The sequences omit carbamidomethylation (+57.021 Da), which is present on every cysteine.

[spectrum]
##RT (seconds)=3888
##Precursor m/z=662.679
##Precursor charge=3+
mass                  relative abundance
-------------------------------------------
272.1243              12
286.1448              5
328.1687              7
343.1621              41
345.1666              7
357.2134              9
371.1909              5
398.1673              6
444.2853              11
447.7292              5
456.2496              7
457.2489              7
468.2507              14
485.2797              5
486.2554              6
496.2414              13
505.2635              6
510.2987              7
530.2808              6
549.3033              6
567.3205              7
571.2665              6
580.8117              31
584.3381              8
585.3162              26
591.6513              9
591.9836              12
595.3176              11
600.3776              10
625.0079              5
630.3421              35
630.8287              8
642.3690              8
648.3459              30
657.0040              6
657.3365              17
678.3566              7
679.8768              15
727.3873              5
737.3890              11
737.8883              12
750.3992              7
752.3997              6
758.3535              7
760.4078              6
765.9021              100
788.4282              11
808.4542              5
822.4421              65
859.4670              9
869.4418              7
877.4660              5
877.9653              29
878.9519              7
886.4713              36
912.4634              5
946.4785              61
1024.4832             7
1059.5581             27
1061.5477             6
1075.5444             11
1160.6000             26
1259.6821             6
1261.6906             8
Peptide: DVQIGDVVTIGECRPLSK [almost certain, 99%]
Mods: only the fixed ones
Intensity explained: 63%
Measured neutral mass: 1985.015 Da
Order taken from the database: D1-V2, G11-E12, P15-K18
What each peak is: 765.9021 is y14++ | 822.4421 is y15++ | 946.4785 is y8 | 343.1621 is b3 | 886.4713 is y16++ | 630.3421 is y11++ | 580.8117 is y10++ | 877.9653 is y16-NH3++ | 1059.5581 is y9 | 1160.6000 is y10 | 679.8768 is y12++ | 496.2414 is b5-NH3 | 737.8883 is y13++ iso1 | 272.1243 is int GDV | 737.3890 is y13++ | 444.2853 is y4 | 600.3776 is y5 | 456.2496 is b4 | 530.2808 is y9++ | 1259.6821 is y11 | 657.0040 is precursor-NH3+++ | 760.4078 is y6 | 371.1909 is int GDVV | 877.4660 is y16-H2O++

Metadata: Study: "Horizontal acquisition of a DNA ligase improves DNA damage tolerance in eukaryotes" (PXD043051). Sample organism: Adineta vaga. Sample conditions: material: whole animal soluble protein extract. The digesting enzyme was trypsin. MS/MS acquired on timsTOF Pro.